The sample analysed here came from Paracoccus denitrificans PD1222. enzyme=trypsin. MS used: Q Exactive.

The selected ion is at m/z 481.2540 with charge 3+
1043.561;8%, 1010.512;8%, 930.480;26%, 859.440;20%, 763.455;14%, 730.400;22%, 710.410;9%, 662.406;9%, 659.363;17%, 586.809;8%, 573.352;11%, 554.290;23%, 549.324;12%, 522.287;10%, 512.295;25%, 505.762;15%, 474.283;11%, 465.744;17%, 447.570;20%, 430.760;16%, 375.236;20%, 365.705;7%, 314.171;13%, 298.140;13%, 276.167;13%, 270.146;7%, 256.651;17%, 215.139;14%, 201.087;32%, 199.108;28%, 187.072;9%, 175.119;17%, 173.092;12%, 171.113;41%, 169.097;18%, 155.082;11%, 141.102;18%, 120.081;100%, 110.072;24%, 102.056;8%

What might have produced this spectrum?
TPAELAEAFHVTR (secure)

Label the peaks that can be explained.
175.12 y1; 276.17 y2; 375.24 y3; 512.30 y4; 256.65 y4(2+); 659.36 y5; 730.40 y6; 365.71 y6(2+); 859.44 y7; 930.48 y8; 465.74 y8(2+); 1043.56 y9; 522.29 y9(2+); 586.81 y10(2+); 447.57 y12(3+); 199.11 b2; 270.15 b3; 171.11 a2; 141.10 int. PA-CO; 169.10 int. PA; 173.09 int. AE-CO; 201.09 int. AE; 298.14 int. PAE; 314.17 int. AEL; 102.06 imm. E; 110.07 imm. H; 120.08 imm. F
Further peaks fit a co-eluting peptide: ADFPGGDAHVLWR (3+), giving 187.07 b2; 474.28 y3; 573.35 y4; 710.41 y5; 1010.51 y9